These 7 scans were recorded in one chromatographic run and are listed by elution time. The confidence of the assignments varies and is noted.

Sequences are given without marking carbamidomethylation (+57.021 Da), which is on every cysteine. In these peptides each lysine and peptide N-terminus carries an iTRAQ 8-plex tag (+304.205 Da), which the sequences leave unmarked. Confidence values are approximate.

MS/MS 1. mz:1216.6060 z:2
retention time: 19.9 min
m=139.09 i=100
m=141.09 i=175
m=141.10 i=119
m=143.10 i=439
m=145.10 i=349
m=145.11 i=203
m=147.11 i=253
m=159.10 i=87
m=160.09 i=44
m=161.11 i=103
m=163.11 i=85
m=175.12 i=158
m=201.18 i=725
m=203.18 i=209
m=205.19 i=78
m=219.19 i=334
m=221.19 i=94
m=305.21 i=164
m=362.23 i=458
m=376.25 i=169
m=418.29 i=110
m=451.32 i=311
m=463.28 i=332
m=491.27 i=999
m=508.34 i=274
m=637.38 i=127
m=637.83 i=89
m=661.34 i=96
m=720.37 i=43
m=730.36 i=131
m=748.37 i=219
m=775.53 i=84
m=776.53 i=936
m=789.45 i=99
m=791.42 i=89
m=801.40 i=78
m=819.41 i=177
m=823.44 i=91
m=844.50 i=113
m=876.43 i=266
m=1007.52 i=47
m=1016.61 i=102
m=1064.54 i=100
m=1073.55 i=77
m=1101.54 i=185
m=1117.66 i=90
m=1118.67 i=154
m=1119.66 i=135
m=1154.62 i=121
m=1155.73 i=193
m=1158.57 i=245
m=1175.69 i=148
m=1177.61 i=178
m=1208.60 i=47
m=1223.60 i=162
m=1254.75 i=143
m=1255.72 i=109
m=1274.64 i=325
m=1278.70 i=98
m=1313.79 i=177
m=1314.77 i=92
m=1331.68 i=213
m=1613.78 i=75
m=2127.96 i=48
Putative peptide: GEP[Oxidation]GSAGPQGPP[Oxidation]GPSGEEGK
Match confidence: 70%
Also possible: something unlisted (confidence 30%)
Assigned peaks:
m=139.09 i=100 <?>
m=141.09 i=175 <?>
m=141.10 i=119 <?>
m=143.10 i=439 <?>
m=145.10 i=349 <?>
m=145.11 i=203 <?>
m=147.11 i=253 <?>
m=159.10 i=87 <?>
m=160.09 i=44 <?>
m=161.11 i=103 <?>
m=163.11 i=85 <?>
m=175.12 i=158 <?>
m=201.18 i=725 <?>
m=203.18 i=209 <?>
m=205.19 i=78 <?>
m=219.19 i=334 <?>
m=221.19 i=94 <?>
m=305.21 i=164 <cleaved tag>
m=362.23 i=458 <b1>
m=376.25 i=169 <?>
m=418.29 i=110 <?>
m=451.32 i=311 <y1>
m=463.28 i=332 <a2>
m=491.27 i=999 <b2>
m=508.34 i=274 <y2>
m=637.38 i=127 <y3>
m=637.83 i=89 <y10++>
m=661.34 i=96 <b4>
m=720.37 i=43 <?>
m=730.36 i=131 <y12++>
m=748.37 i=219 <b5>
m=775.53 i=84 <?>
m=776.53 i=936 <?>
m=789.45 i=99 <?>
m=791.42 i=89 <a6>
m=801.40 i=78 <b6-H2O>
m=819.41 i=177 <b6>
m=823.44 i=91 <y5>
m=844.50 i=113 <?>
m=876.43 i=266 <b7>
m=1007.52 i=47 <y7>
m=1016.61 i=102 <?>
m=1064.54 i=100 <y8>
m=1073.55 i=77 <a9>
m=1101.54 i=185 <b9>
m=1117.66 i=90 <?>
m=1118.67 i=154 <?>
m=1119.66 i=135 <?>
m=1154.62 i=121 <?>
m=1155.73 i=193 <?>
m=1158.57 i=245 <b10>
m=1175.69 i=148 <?>
m=1177.61 i=178 <y9>
m=1208.60 i=47 <?>
m=1223.60 i=162 <?>
m=1254.75 i=143 <?>
m=1255.72 i=109 <?>
m=1274.64 i=325 <y10>
m=1278.70 i=98 <?>
m=1313.79 i=177 <?>
m=1314.77 i=92 <?>
m=1331.68 i=213 <y11>
m=1613.78 i=75 <y14>
m=2127.96 i=48 <?>

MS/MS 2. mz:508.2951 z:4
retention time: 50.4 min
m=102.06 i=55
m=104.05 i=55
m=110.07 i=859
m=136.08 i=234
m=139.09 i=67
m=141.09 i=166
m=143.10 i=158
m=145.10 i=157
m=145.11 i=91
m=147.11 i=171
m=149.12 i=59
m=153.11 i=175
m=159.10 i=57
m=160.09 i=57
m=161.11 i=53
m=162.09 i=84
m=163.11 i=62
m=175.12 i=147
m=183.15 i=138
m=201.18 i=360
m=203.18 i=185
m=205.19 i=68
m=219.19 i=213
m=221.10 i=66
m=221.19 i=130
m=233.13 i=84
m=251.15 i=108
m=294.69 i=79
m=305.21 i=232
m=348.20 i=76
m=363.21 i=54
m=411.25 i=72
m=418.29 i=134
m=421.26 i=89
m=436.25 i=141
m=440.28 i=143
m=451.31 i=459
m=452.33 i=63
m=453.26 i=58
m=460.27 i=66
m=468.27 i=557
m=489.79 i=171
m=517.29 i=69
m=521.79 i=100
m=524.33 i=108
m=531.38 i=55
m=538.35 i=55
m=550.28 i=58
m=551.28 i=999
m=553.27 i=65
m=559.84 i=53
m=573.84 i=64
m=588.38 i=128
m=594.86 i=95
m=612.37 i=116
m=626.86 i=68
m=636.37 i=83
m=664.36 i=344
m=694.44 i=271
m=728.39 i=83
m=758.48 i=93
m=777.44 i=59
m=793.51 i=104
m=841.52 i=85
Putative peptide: MDLLPLHM[Oxidation]GLHK as its M+1 isotope
Match confidence: 98%
Calculated monoisotopic mass: 2028.1474 Da
Backbone bonds with an ion: 9 of 11
Assigned peaks:
m=102.06 i=55 <?>
m=104.05 i=55 <imm M>
m=110.07 i=859 <imm H>
m=136.08 i=234 <?>
m=139.09 i=67 <?>
m=141.09 i=166 <?>
m=143.10 i=158 <?>
m=145.10 i=157 <?>
m=145.11 i=91 <?>
m=147.11 i=171 <?>
m=149.12 i=59 <?>
m=153.11 i=175 <?>
m=159.10 i=57 <?>
m=160.09 i=57 <?>
m=161.11 i=53 <?>
m=162.09 i=84 <?>
m=163.11 i=62 <?>
m=175.12 i=147 <?>
m=183.15 i=138 <?>
m=201.18 i=360 <?>
m=203.18 i=185 <?>
m=205.19 i=68 <?>
m=219.19 i=213 <?>
m=221.10 i=66 <?>
m=221.19 i=130 <?>
m=233.13 i=84 <?>
m=251.15 i=108 <?>
m=294.69 i=79 <y2++>
m=305.21 i=232 <cleaved tag>
m=348.20 i=76 <y6+++>
m=363.21 i=54 <?>
m=411.25 i=72 <?>
m=418.29 i=134 <?>
m=421.26 i=89 <y5-CH4SO++>
m=436.25 i=141 <b1>
m=440.28 i=143 <?>
m=451.31 i=459 <y1>
m=452.33 i=63 <?>
m=453.26 i=58 <y5++>
m=460.27 i=66 <?>
m=468.27 i=557 <?>
m=489.79 i=171 <y6-CH4SO++>
m=517.29 i=69 <?>
m=521.79 i=100 <y6++>
m=524.33 i=108 <?>
m=531.38 i=55 <?>
m=538.35 i=55 <?>
m=550.28 i=58 <?>
m=551.28 i=999 <b2>
m=553.27 i=65 <?>
m=559.84 i=53 <?>
m=573.84 i=64 <?>
m=588.38 i=128 <y2>
m=594.86 i=95 <y8-CH4SO++>
m=612.37 i=116 <?>
m=626.86 i=68 <y8++>
m=636.37 i=83 <a3>
m=664.36 i=344 <b3>
m=694.44 i=271 <?>
m=728.39 i=83 <?>
m=758.48 i=93 <y4>
m=777.44 i=59 <b4>
m=793.51 i=104 <?>
m=841.52 i=85 <y5-CH4SO>

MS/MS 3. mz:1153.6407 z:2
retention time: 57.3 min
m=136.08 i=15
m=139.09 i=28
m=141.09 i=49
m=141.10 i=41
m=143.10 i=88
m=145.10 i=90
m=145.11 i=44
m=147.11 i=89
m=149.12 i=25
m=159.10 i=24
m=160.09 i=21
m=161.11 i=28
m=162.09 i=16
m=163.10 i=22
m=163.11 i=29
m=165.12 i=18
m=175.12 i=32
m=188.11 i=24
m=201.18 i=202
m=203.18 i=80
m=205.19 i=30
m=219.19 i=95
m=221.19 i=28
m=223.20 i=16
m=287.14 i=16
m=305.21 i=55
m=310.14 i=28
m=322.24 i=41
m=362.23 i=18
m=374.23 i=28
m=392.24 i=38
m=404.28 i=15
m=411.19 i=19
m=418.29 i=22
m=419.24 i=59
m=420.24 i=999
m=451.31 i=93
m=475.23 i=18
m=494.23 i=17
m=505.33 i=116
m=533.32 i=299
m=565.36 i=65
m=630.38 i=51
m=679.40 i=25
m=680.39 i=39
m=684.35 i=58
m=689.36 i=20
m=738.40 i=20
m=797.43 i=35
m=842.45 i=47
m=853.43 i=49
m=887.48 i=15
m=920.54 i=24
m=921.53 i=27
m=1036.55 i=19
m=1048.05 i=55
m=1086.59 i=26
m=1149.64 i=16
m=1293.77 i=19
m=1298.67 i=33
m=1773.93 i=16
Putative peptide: DLPPDTTLLDLQ[Deamidated]NNK
Match confidence: 70%
Also possible: DLPPDTTLLDLQN[Deamidated]NK (confidence 25%)
Assigned peaks for the first candidate:
m=136.08 i=15 <?>
m=139.09 i=28 <?>
m=141.09 i=49 <?>
m=141.10 i=41 <?>
m=143.10 i=88 <?>
m=145.10 i=90 <?>
m=145.11 i=44 <?>
m=147.11 i=89 <?>
m=149.12 i=25 <?>
m=159.10 i=24 <?>
m=160.09 i=21 <?>
m=161.11 i=28 <?>
m=162.09 i=16 <?>
m=163.10 i=22 <?>
m=163.11 i=29 <?>
m=165.12 i=18 <?>
m=175.12 i=32 <?>
m=188.11 i=24 <?>
m=201.18 i=202 <?>
m=203.18 i=80 <?>
m=205.19 i=30 <?>
m=219.19 i=95 <?>
m=221.19 i=28 <?>
m=223.20 i=16 <?>
m=287.14 i=16 <?>
m=305.21 i=55 <cleaved tag>
m=310.14 i=28 <internal PPD>
m=322.24 i=41 <?>
m=362.23 i=18 <?>
m=374.23 i=28 <?>
m=392.24 i=38 <a1>
m=404.28 i=15 <?>
m=411.19 i=19 <?>
m=418.29 i=22 <?>
m=419.24 i=59 <?>
m=420.24 i=999 <b1>
m=451.31 i=93 <y1>
m=475.23 i=18 <?>
m=494.23 i=17 <?>
m=505.33 i=116 <a2>
m=533.32 i=299 <b2>
m=565.36 i=65 <y2>
m=630.38 i=51 <b3>
m=679.40 i=25 <y3>
m=680.39 i=39 <?>
m=684.35 i=58 <?>
m=689.36 i=20 <?>
m=738.40 i=20 <?>
m=797.43 i=35 <?>
m=842.45 i=47 <b5>
m=853.43 i=49 <?>
m=887.48 i=15 <y13++>
m=920.54 i=24 <?>
m=921.53 i=27 <y5>
m=1036.55 i=19 <y6>
m=1048.05 i=55 <?>
m=1086.59 i=26 <?>
m=1149.64 i=16 <y7>
m=1293.77 i=19 <?>
m=1298.67 i=33 <?>
m=1773.93 i=16 <y13>

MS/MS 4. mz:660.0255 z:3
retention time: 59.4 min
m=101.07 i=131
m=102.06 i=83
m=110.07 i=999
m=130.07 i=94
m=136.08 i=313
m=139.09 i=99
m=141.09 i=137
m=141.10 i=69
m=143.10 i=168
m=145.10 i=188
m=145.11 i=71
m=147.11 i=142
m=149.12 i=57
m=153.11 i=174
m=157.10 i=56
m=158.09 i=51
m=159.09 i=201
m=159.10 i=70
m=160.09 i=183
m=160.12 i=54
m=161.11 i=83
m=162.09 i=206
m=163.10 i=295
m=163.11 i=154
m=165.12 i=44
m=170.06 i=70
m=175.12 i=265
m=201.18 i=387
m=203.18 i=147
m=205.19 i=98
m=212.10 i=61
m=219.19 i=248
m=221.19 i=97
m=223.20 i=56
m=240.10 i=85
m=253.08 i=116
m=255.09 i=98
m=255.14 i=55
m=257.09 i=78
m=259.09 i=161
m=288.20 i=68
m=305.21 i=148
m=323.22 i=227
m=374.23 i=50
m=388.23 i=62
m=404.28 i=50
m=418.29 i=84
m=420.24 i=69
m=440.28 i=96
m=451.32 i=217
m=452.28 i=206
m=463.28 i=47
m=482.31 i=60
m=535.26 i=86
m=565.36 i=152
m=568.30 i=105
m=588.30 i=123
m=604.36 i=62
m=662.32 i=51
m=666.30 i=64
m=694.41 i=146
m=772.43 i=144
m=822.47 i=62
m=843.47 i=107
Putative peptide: FLEQQNAALAAEVNR
Match confidence: 99%
Calculated monoisotopic mass: 1977.0586 Da
Backbone bonds with an ion: 9 of 14
Assigned peaks:
m=101.07 i=131 <imm Q>
m=102.06 i=83 <imm E>
m=110.07 i=999 <?>
m=130.07 i=94 <?>
m=136.08 i=313 <?>
m=139.09 i=99 <?>
m=141.09 i=137 <?>
m=141.10 i=69 <?>
m=143.10 i=168 <?>
m=145.10 i=188 <?>
m=145.11 i=71 <?>
m=147.11 i=142 <?>
m=149.12 i=57 <?>
m=153.11 i=174 <?>
m=157.10 i=56 <?>
m=158.09 i=51 <y1-NH3>
m=159.09 i=201 <?>
m=159.10 i=70 <?>
m=160.09 i=183 <?>
m=160.12 i=54 <?>
m=161.11 i=83 <?>
m=162.09 i=206 <?>
m=163.10 i=295 <?>
m=163.11 i=154 <?>
m=165.12 i=44 <?>
m=170.06 i=70 <?>
m=175.12 i=265 <y1>
m=201.18 i=387 <?>
m=203.18 i=147 <?>
m=205.19 i=98 <?>
m=212.10 i=61 <?>
m=219.19 i=248 <?>
m=221.19 i=97 <?>
m=223.20 i=56 <?>
m=240.10 i=85 <?>
m=253.08 i=116 <?>
m=255.09 i=98 <?>
m=255.14 i=55 <?>
m=257.09 i=78 <?>
m=259.09 i=161 <?>
m=288.20 i=68 <?>
m=305.21 i=148 <?>
m=323.22 i=227 <?>
m=374.23 i=50 <?>
m=388.23 i=62 <y3>
m=404.28 i=50 <?>
m=418.29 i=84 <?>
m=420.24 i=69 <?>
m=440.28 i=96 <?>
m=451.32 i=217 <?>
m=452.28 i=206 <b1>
m=463.28 i=47 <?>
m=482.31 i=60 <?>
m=535.26 i=86 <?>
m=565.36 i=152 <b2>
m=568.30 i=105 <?>
m=588.30 i=123 <y5>
m=604.36 i=62 <?>
m=662.32 i=51 <?>
m=666.30 i=64 <?>
m=694.41 i=146 <b3>
m=772.43 i=144 <y7>
m=822.47 i=62 <b4>
m=843.47 i=107 <y8>

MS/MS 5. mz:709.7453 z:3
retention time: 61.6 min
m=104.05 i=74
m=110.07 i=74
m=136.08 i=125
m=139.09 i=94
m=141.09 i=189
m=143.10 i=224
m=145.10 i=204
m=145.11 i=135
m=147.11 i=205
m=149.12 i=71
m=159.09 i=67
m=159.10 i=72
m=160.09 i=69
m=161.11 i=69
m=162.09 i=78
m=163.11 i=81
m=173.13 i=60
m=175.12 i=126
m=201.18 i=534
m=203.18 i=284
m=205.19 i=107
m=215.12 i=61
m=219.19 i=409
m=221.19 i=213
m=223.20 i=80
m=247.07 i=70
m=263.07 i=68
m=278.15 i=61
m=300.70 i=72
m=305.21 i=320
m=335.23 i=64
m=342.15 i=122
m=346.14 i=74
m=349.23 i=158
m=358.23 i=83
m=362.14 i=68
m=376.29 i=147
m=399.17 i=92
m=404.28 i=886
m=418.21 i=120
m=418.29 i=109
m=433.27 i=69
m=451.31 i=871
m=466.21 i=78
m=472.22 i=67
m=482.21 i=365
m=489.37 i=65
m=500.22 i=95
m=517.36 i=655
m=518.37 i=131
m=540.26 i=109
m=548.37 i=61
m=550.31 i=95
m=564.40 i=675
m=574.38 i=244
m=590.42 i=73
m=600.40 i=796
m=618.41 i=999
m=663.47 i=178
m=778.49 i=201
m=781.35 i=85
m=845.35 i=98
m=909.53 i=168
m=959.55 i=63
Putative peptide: VLTPPM[Oxidation]GTVMDVLK as its M+2 isotope
Match confidence: 60%
Also possible: VLTPP[Oxidation]MGTVMDVLK as its M+2 isotope (confidence 30%); VLTP[Oxidation]PMGTVMDVLK as its M+2 isotope (confidence 5%)
Assigned peaks for the first candidate:
m=104.05 i=74 <imm M>
m=110.07 i=74 <?>
m=136.08 i=125 <?>
m=139.09 i=94 <?>
m=141.09 i=189 <?>
m=143.10 i=224 <?>
m=145.10 i=204 <?>
m=145.11 i=135 <?>
m=147.11 i=205 <?>
m=149.12 i=71 <?>
m=159.09 i=67 <?>
m=159.10 i=72 <?>
m=160.09 i=69 <?>
m=161.11 i=69 <?>
m=162.09 i=78 <?>
m=163.11 i=81 <?>
m=173.13 i=60 <?>
m=175.12 i=126 <?>
m=201.18 i=534 <?>
m=203.18 i=284 <?>
m=205.19 i=107 <?>
m=215.12 i=61 <?>
m=219.19 i=409 <?>
m=221.19 i=213 <?>
m=223.20 i=80 <?>
m=247.07 i=70 <internal MD>
m=263.07 i=68 <?>
m=278.15 i=61 <?>
m=300.70 i=72 <?>
m=305.21 i=320 <cleaved tag>
m=335.23 i=64 <?>
m=342.15 i=122 <internal PPM[Oxidation]>
m=346.14 i=74 <internal VMD>
m=349.23 i=158 <?>
m=358.23 i=83 <?>
m=362.14 i=68 <?>
m=376.29 i=147 <a1>
m=399.17 i=92 <internal PPM[Oxidation]G>
m=404.28 i=886 <b1>
m=418.21 i=120 <?>
m=418.29 i=109 <?>
m=433.27 i=69 <?>
m=451.31 i=871 <y1>
m=466.21 i=78 <?>
m=472.22 i=67 <?>
m=482.21 i=365 <?>
m=489.37 i=65 <a2>
m=500.22 i=95 <internal PPM[Oxidation]GT>
m=517.36 i=655 <b2>
m=518.37 i=131 <?>
m=540.26 i=109 <?>
m=548.37 i=61 <?>
m=550.31 i=95 <?>
m=564.40 i=675 <y2>
m=574.38 i=244 <?>
m=590.42 i=73 <a3>
m=600.40 i=796 <b3-H2O>
m=618.41 i=999 <b3>
m=663.47 i=178 <y3>
m=778.49 i=201 <y4>
m=781.35 i=85 <?>
m=845.35 i=98 <?>
m=909.53 i=168 <y5>
m=959.55 i=63 <b6>

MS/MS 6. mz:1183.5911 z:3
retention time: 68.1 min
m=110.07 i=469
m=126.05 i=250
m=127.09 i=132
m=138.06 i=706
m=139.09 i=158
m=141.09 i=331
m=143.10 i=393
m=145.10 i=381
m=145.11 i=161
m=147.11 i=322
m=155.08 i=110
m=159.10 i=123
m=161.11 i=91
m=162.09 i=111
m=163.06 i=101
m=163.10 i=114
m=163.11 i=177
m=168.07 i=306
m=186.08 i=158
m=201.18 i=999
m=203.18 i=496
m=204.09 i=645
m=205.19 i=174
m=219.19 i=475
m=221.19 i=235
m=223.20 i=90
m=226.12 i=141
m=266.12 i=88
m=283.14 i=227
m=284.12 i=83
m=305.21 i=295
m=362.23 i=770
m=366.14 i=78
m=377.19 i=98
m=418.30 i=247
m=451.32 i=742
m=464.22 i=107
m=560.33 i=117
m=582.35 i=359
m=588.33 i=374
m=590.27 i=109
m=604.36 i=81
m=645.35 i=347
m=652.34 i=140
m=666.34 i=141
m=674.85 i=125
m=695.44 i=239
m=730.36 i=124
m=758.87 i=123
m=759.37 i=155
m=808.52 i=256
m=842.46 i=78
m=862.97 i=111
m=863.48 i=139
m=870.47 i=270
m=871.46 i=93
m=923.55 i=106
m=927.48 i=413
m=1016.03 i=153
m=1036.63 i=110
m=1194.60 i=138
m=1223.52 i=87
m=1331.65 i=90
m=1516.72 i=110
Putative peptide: GPEGPQGPP[Oxidation]GHQGPPGPDECEILDIIMK as its M+2 isotope
Match confidence: 70%
Also possible: something unlisted (confidence 30%)
Assigned peaks:
m=110.07 i=469 <imm H>
m=126.05 i=250 <?>
m=127.09 i=132 <?>
m=138.06 i=706 <?>
m=139.09 i=158 <?>
m=141.09 i=331 <?>
m=143.10 i=393 <?>
m=145.10 i=381 <?>
m=145.11 i=161 <?>
m=147.11 i=322 <?>
m=155.08 i=110 <?>
m=159.10 i=123 <?>
m=161.11 i=91 <?>
m=162.09 i=111 <?>
m=163.06 i=101 <?>
m=163.10 i=114 <?>
m=163.11 i=177 <?>
m=168.07 i=306 <?>
m=186.08 i=158 <?>
m=201.18 i=999 <?>
m=203.18 i=496 <?>
m=204.09 i=645 <?>
m=205.19 i=174 <?>
m=219.19 i=475 <?>
m=221.19 i=235 <?>
m=223.20 i=90 <?>
m=226.12 i=141 <?>
m=266.12 i=88 <?>
m=283.14 i=227 <internal GPQ>
m=284.12 i=83 <internal PEG>
m=305.21 i=295 <cleaved tag>
m=362.23 i=770 <b1>
m=366.14 i=78 <?>
m=377.19 i=98 <?>
m=418.30 i=247 <?>
m=451.32 i=742 <y1>
m=464.22 i=107 <?>
m=560.33 i=117 <a3>
m=582.35 i=359 <y2>
m=588.33 i=374 <b3>
m=590.27 i=109 <internal PP[Oxidation]GHQG>
m=604.36 i=81 <?>
m=645.35 i=347 <b4>
m=652.34 i=140 <?>
m=666.34 i=141 <b11++>
m=674.85 i=125 <?>
m=695.44 i=239 <y3>
m=730.36 i=124 <b12++>
m=758.87 i=123 <b13++>
m=759.37 i=155 <b13++ iso1>
m=808.52 i=256 <y4>
m=842.46 i=78 <a6>
m=862.97 i=111 <?>
m=863.48 i=139 <?>
m=870.47 i=270 <b6>
m=871.46 i=93 <?>
m=923.55 i=106 <y5>
m=927.48 i=413 <b7>
m=1016.03 i=153 <y15++>
m=1036.63 i=110 <y6>
m=1194.60 i=138 <b10>
m=1223.52 i=87 <?>
m=1331.65 i=90 <b11>
m=1516.72 i=110 <b13>

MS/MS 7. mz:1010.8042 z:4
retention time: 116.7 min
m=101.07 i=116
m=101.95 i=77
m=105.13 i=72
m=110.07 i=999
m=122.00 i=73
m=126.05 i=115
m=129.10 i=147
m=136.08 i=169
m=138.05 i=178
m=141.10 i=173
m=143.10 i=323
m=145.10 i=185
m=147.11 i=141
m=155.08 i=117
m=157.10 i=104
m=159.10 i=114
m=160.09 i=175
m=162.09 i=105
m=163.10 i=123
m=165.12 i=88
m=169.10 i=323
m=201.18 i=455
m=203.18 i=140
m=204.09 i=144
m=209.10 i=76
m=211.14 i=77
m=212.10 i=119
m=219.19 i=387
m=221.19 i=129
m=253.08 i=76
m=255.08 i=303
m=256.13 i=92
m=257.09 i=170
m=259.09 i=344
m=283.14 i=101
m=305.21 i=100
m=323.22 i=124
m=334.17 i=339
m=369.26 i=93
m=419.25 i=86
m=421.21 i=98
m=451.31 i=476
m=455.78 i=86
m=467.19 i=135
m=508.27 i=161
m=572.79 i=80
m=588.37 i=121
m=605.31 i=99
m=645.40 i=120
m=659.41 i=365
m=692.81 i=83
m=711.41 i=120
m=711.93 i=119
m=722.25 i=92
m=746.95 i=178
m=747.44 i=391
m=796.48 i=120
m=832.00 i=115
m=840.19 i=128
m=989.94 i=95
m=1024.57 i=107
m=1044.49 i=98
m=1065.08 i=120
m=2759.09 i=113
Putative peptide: KVADALTNAVAHVDDMPNALSALSDLHAHK as its M+3 isotope
Match confidence: 80%
Also possible: KVADALTNAVAHVDDMPN[Deamidated]ALSALSDLHAHK as its M+2 isotope (confidence 10%)
Assigned peaks for the first candidate:
m=101.07 i=116 <?>
m=101.95 i=77 <?>
m=105.13 i=72 <?>
m=110.07 i=999 <imm H>
m=122.00 i=73 <?>
m=126.05 i=115 <?>
m=129.10 i=147 <?>
m=136.08 i=169 <?>
m=138.05 i=178 <?>
m=141.10 i=173 <?>
m=143.10 i=323 <?>
m=145.10 i=185 <?>
m=147.11 i=141 <?>
m=155.08 i=117 <?>
m=157.10 i=104 <?>
m=159.10 i=114 <?>
m=160.09 i=175 <?>
m=162.09 i=105 <?>
m=163.10 i=123 <?>
m=165.12 i=88 <?>
m=169.10 i=323 <?>
m=201.18 i=455 <?>
m=203.18 i=140 <?>
m=204.09 i=144 <?>
m=209.10 i=76 <?>
m=211.14 i=77 <?>
m=212.10 i=119 <?>
m=219.19 i=387 <?>
m=221.19 i=129 <?>
m=253.08 i=76 <?>
m=255.08 i=303 <?>
m=256.13 i=92 <?>
m=257.09 i=170 <?>
m=259.09 i=344 <?>
m=283.14 i=101 <internal PNA>
m=305.21 i=100 <cleaved tag>
m=323.22 i=124 <?>
m=334.17 i=339 <?>
m=369.26 i=93 <b1++>
m=419.25 i=86 <?>
m=421.21 i=98 <?>
m=451.31 i=476 <y1>
m=455.78 i=86 <?>
m=467.19 i=135 <?>
m=508.27 i=161 <?>
m=572.79 i=80 <?>
m=588.37 i=121 <y2>
m=605.31 i=99 <?>
m=645.40 i=120 <b7-H2O++>
m=659.41 i=365 <y3>
m=692.81 i=83 <?>
m=711.41 i=120 <?>
m=711.93 i=119 <?>
m=722.25 i=92 <?>
m=746.95 i=178 <b9++>
m=747.44 i=391 <b9++ iso1>
m=796.48 i=120 <?>
m=832.00 i=115 <b11++>
m=840.19 i=128 <?>
m=989.94 i=95 <?>
m=1024.57 i=107 <y6>
m=1044.49 i=98 <?>
m=1065.08 i=120 <b15++>
m=2759.09 i=113 <?>

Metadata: Taxonomy: Homo sapiens. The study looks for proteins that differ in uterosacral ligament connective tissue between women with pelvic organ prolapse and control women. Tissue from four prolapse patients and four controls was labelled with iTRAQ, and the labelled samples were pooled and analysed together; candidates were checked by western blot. Conditions of this sample: material: uterosacral ligament connective tissue. Protein digestion was performed with trypsin. The data come from Q Exactive.